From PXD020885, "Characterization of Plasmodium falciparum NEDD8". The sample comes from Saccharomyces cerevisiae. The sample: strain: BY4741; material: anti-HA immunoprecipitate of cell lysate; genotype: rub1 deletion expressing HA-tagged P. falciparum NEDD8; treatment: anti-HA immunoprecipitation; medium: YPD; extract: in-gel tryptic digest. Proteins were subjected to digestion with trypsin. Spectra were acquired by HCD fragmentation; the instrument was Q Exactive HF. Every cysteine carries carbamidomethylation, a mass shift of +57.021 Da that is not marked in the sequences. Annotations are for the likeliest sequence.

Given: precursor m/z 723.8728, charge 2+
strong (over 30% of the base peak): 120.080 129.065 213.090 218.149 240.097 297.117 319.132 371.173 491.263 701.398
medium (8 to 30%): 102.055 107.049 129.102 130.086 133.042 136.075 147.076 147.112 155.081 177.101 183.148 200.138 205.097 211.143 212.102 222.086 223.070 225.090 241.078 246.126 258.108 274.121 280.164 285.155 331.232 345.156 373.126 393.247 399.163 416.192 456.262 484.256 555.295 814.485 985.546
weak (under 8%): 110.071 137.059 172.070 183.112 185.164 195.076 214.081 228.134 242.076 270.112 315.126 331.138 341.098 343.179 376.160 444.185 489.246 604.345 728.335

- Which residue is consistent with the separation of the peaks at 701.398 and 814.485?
  The gap amounts to 113.087; the matching residue is leucine or isoleucine (L/I) at residue mass 113.084.

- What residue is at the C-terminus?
  Lysine [K].

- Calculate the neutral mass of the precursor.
  1445.731 Da, calculated as (m/z − 1.00728) × 2.

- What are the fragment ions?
  147.112,y1 +K
218.149,y2 +A
331.232,y3 +I
491.263,y4 +C
604.345,y5 +I
701.398,y6 +P
814.485,y7 +L
985.546,y9 +GN
258.108,b2 +EQ
315.126,b3 +G
129.102,y1-H2O
130.086,y1-NH3
200.138,y2-H2O
240.097,b2-H2O
241.078,b2-NH3
297.117,b3-H2O
444.185,b4-H2O
728.335,b7-H2O
102.055,a1
172.070,internal GN
177.101,internal GF-CO
183.148,internal LP-CO
205.097,internal GF
211.143,internal LP
228.134,internal NL
246.126,internal IC-CO
274.121,internal IC
285.155,internal GNL
345.156,internal CIA
371.173,internal PIC
376.160,internal GFGN
484.256,internal LPIC
555.295,internal PICIA
120.080,Imm-F
133.042,Imm-C(cam)

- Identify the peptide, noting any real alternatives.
  EQGFGNLPICIAK [99%]

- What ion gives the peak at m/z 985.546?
  The ion y9 accounts for m/z 985.546: the last 9 residues (GNLPICIAK), charge 1+.